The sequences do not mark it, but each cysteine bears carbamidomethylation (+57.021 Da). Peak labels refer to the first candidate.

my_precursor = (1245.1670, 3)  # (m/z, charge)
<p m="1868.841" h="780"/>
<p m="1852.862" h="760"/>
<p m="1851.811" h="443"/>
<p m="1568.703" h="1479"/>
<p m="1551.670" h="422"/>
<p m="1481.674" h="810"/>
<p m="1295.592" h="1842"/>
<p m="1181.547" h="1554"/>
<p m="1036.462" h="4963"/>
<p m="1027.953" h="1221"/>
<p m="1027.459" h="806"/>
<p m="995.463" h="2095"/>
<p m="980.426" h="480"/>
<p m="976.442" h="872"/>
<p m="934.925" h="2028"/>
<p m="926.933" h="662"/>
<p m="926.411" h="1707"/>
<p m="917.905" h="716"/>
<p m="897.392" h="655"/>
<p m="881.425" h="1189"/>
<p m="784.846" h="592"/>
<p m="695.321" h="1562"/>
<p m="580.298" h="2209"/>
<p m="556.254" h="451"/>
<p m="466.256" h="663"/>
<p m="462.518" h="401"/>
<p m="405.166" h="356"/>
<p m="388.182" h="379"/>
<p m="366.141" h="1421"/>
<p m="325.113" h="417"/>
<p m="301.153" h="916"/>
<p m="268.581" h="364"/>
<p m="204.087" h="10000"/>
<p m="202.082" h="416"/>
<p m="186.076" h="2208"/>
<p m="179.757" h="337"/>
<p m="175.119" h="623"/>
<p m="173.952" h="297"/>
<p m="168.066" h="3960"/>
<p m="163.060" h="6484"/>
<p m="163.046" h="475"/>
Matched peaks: y1 +R at 175.12 | y4 +GPH at 466.26 | y5 +N at 580.30 | y6 +D at 695.32 | y8 +SV at 881.43 | y9 +N at 995.46 | y10 +W at 1181.55 | y11 +N at 1295.59 | y12 +W at 1481.67 | y13 +S at 1568.70 | y13++ at 784.85 | b2 +SN at 202.08 | b3 +V at 301.15 | b4 +S at 388.18 | y13-NH3 at 1551.67 | b5-H2O at 556.25 | HexNAc-2H2O at 168.07 | HexNAc-H2O at 186.08 | HexNAc at 204.09 | HexHexNAc at 366.14 | Y0++ at 934.93 | Y1++ at 1036.46 | Y0 at 1868.84
Candidate peptides:
1. SN(HexNAc2Hex9)VSWNWNSVDNGPHR (90%)
Mods: an N-glycan of composition HexNAc2Hex9 on N2
Chemical formula: C150H229N29O81
Theoretical neutral mass: 3732.4692 Da
Error: +2.7 ppm
Precursor neutral mass: 3732.479 Da
Order not fixed by the main ion series: S1-N2, S9-V10, G13-H15

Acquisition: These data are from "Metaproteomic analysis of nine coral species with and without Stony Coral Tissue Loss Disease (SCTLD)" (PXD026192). Digestion was done with trypsin. Recorded on Orbitrap Fusion Lumos.